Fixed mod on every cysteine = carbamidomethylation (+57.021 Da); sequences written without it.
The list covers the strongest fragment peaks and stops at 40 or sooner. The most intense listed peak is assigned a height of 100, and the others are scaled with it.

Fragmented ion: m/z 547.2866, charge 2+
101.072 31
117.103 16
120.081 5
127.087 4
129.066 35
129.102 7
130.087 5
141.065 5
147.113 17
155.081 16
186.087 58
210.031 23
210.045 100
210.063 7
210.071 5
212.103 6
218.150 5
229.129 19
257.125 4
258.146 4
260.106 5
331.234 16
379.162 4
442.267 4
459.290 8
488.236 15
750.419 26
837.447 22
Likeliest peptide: GAGASGSFQLAK (prob. 99%)
PTMs: none
Monoisotopic mass: 1092.5564 Da
Error: +2.1 ppm
Bonds covered: 8 of 11
Residues the ladder does not order: G1-A2, G6-F8
Assigned peaks: 101.072 a2; 120.081 F immonium; 129.066 b2; 129.102 y1-H2O; 130.087 y1-NH3; 147.113 y1; 186.087 b3; 218.150 y2; 229.129 a4; 257.125 b4; 331.234 y3; 379.162 int. SGSF; 442.267 y4-NH3; 459.290 y4; 750.419 y7; 837.447 y8

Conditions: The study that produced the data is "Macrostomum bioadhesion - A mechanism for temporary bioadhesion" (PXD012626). Organism: Macrostomum lignano. Conditions of this sample: strain: DV1; material: tail tissue; extract: deglycosylated. Protease: trypsin. Fragment spectra were generated by HCD and measured on Q Exactive.